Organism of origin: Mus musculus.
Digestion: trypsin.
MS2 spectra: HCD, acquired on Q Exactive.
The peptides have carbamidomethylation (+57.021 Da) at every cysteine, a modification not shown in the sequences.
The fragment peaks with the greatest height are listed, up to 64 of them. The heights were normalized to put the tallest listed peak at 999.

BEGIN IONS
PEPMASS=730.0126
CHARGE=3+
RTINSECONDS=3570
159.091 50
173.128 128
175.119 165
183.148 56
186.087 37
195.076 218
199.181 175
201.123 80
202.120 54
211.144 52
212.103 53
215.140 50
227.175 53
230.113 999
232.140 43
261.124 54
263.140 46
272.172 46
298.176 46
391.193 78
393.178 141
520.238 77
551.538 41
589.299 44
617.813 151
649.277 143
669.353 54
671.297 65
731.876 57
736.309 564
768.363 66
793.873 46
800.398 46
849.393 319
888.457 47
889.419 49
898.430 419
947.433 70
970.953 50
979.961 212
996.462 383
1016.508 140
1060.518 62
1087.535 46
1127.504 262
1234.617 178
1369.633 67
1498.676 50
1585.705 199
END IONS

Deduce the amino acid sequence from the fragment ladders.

The 3+ precursor at m/z 730.0126 corresponds to a neutral mass of 2187.016 Da.

Reading the y ions from the C-terminus, with water plus a proton (19.018) as the start:
y1 175.119: +156.101 = R
y3 391.193: +216.074 = a gap consistent with D + T, or E + S
y4 520.238: +129.045 = E
y5 649.277: +129.039 = E
y6 736.309: +87.032 = S
y7 849.393: +113.084 = L/I
y8 996.462: +147.069 = F
y9 1127.504: +131.042 = M
y? 1369.633: +242.129 = a gap consistent with E + L/I, or K + N
y? 1498.676: +129.043 = E
y? 1585.705: +87.029 = S
What is left from the last y ion to MH+: 602.32 = unidentified residues

Series: b; read from: N-terminus; start: a proton (1.007):
b2 230.113: +229.106 = a gap consistent with Q + T
b3 393.178: +163.065 = Y

Joining the ladders at b 393.178 and y 1585.705: 210.15 = a gap consistent with L/I + P

So far the sequence reads [229.106 Da]Y[210.15 Da]SE[242.129 Da]MFLSEE[216.074 Da]R, with masses in place of the unread parts. L is written for L/I.

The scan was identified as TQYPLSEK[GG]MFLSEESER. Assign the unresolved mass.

229.106 Da is TQ, whose residues add up to 229.106.
210.15 Da is PL, whose residues add up to 210.137.
242.129 Da is K[GG], whose residues add up to 242.138.
216.074 Da is SE, whose residues add up to 216.075.
Whole peptide: calculated 2187.015 Da, measured 2187.016.

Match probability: 99%
Assigned peaks:
b(2) 230.113
y(6) 736.309
y(14)^2+ 898.430
y(8) 996.462
y(7) 849.393
y(9) 1127.504
y(15)^2+ 979.961
y(12) 1585.705
y(1) 175.119
y(5) 649.277
b(3) 393.178
internal LS-CO 173.128
internal LS 201.123
y(3) 391.193
y(4) 520.238
y(10) 1369.633
internal PL-CO 183.148
internal YP 261.124
internal PLSEK[GG] 669.353
a(2) 202.120
b(2)-H2O 212.103
internal PL 211.144
y(11) 1498.676
y(15)-H2O^2+ 970.953
y(14)-H2O^2+ 889.419
internal PLS 298.176
internal PLSEK[GG]M 800.398